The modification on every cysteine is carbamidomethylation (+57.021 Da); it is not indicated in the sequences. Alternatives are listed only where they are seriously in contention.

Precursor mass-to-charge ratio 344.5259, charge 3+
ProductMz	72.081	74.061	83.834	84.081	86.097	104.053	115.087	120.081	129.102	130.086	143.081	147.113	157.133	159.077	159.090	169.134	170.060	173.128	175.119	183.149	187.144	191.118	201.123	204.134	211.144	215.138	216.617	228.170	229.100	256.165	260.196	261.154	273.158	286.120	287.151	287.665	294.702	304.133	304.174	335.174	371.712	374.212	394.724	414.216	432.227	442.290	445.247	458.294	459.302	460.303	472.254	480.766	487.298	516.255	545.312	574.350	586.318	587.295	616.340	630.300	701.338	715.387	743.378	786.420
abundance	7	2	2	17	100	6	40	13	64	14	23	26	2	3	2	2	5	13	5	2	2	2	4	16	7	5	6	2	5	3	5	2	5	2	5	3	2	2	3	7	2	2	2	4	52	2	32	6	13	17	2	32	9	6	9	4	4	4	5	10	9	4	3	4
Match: AAFRPDNLK
Est. probability: 0.99
Molecular formula: C46H74N14O13
Calculated monoisotopic mass: 1030.5560 Da
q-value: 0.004
From protein: GH18 domain-containing protein (PSYICH_LOCUS14919, A0A9P0D8C6)
Location: 203-211
Protein's organism: Psylliodes chrysocephalus
Observed mass: 1030.556 Da
Ions assigned:
74.061,y1^2
84.081,immonium K-17
86.097,immonium L/I
115.087,a2
120.081,immonium F
129.102,y1-18
130.086,y1-17
143.081,b2
147.113,y1
260.196,y2
304.174,int FR
371.712,y6^2
445.247,y7^2
472.254,y8-17^2
480.766,y8^2
516.255,int FRPD
586.318,y5

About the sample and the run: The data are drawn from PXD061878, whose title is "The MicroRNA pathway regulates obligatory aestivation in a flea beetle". The sample material stems from Psylliodes chrysocephalus. Conditions of this sample: material: whole body, adult females (pool of 4). Protease for the digest: trypsin. Fragmentation: HCD; instrument: Q Exactive.